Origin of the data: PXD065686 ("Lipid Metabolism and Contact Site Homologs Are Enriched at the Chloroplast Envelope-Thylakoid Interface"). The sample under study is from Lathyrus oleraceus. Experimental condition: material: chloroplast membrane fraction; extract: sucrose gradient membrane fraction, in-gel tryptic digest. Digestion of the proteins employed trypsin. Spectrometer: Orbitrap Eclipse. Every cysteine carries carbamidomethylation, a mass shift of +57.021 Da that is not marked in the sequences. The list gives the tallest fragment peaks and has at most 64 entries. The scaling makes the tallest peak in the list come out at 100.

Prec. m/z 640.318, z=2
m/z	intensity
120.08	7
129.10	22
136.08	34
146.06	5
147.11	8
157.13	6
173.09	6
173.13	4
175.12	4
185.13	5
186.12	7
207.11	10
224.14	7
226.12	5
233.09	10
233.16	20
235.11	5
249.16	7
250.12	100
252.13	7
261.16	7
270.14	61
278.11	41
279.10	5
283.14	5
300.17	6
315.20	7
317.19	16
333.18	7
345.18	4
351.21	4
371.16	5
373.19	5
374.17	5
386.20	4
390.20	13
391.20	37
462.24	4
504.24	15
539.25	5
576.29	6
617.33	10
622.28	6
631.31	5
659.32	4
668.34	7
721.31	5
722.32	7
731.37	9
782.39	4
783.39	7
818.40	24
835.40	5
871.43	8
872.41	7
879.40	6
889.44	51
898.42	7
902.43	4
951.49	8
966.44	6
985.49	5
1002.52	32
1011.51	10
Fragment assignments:
imm. Y 136.08
int(IA-CO) 157.13
int(IA) 185.13
int(GK) 186.12
a2 250.12
b2 278.11
int(NGK) 300.17
y3 333.18
b3-H2O 373.19
b3-NH3 374.17
int(IASN) 386.20
y4 390.20
b3 391.20
b4 462.24
y5 504.24
y6 617.33
parent-H2O++ 631.31
y7 731.37
y8 818.40
y9-H2O 871.43
y9 889.44
y10-NH3 985.49
y10 1002.52
First choice: NYIASNLNGKGE - secure, 99%
PTMs: none
Elemental formula: C54H86N16O20
Monoisotopic mass: 1278.6204 Da
Cleavages seen: 8 of 11
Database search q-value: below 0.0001
Stretches of unproven order: N1-Y2, K10-E12